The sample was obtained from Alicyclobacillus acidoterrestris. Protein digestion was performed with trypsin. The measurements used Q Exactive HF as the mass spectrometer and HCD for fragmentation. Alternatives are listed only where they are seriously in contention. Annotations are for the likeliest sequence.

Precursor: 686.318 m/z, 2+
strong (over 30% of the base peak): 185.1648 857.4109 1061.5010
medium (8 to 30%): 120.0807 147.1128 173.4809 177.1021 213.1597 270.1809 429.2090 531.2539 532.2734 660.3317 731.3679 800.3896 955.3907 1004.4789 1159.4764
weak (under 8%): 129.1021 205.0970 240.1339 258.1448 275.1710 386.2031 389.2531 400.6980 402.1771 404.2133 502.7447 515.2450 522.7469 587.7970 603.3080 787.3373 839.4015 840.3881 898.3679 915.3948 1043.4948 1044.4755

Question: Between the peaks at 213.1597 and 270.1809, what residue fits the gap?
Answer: The gap is 57.0212, which matches glycine (G), residue mass 57.0215.

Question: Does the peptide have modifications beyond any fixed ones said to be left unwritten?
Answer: Yep: phosphorylation on S6.

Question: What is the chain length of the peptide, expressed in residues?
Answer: Residues: 13.

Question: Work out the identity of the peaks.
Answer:
- y11-H3PO4, 1061.5010
- a2, 185.1648
- y9-H3PO4, 857.4109
- y11, 1159.4764
- b2, 213.1597
- y6, 660.3317
- b3, 270.1809
- int(GF-CO), 177.1021
- y9-H3PO4^2, 429.2090
- immonium F, 120.0807
- y10-H3PO4, 1004.4789
- y7, 731.3679
- y8-H3PO4, 800.3896
- y11-H3PO4^2, 531.2539
- y9, 955.3907
- y4, 532.2734
- y1, 147.1128
- y3-H2O, 386.2031
- y2, 275.1710
- int(GF), 205.0970
- y2-NH3, 258.1448
- y3, 404.2133
- y1-H2O, 129.1021
- y5, 603.3080
- y12-H3PO4^2, 587.7970
- y8, 898.3679
- y10-H3PO4^2, 502.7447
- y4-NH3, 515.2450
- y8-H3PO4^2, 400.6980

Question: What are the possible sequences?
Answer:
1. VIGFGS[+79.9663]AGAQEQK (0.99)